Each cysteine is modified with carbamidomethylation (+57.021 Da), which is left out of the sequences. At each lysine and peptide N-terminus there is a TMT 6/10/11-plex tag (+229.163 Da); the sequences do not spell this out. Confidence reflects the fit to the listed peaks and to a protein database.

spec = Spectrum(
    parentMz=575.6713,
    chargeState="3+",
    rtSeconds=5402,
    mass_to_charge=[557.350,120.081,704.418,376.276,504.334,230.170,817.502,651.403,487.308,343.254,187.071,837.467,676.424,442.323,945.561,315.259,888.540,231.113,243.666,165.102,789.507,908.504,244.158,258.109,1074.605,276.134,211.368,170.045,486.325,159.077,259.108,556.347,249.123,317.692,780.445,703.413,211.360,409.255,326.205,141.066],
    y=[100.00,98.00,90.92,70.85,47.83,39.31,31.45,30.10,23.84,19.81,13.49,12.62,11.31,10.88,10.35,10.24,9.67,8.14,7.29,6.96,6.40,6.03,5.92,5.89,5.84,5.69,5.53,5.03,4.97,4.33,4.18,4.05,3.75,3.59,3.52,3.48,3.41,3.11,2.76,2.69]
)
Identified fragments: y1 +K at 376.276, y2 +Q at 504.334, y3 +F at 651.403, y3++ at 326.205, y4 +E at 780.445, y5 +G at 837.467, y6 +A at 908.504, b1 +I at 343.254, b2 +V at 442.323, b3 +D at 557.350, b4 +F at 704.418, b5 +L at 817.502, b6 +A at 888.540, b7 +G at 945.561, b8 +E at 1074.605, y2-H2O at 486.325, y2-NH3 at 487.308, y2-NH3++ at 244.158, y3-NH3++ at 317.692, a1 at 315.259, a4 at 676.424, a5 at 789.507, GE-CO internal at 159.077, GE internal at 187.071, AGE internal at 258.109, FQ internal at 276.134, immonium F at 120.081, tag ion at 230.170
Peptide: IVDFLAGEFQK
Confidence in the match: 99%
Modified residues: only the fixed ones
Elemental formula: C76[13C]8H131N15[15N]2O21
Theoretical neutral mass: 1723.9915 Da
Mass error: +0.4 ppm
Backbone bonds with an ion: 10 of 10

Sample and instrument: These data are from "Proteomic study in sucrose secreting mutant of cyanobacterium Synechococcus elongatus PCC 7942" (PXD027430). The sample analysed here came from Synechococcus elongatus PCC 7942 = FACHB-805. Sample conditions: strain: PCC 7942. For digestion, trypsin was used. The peptides were measured on Q Exactive HF.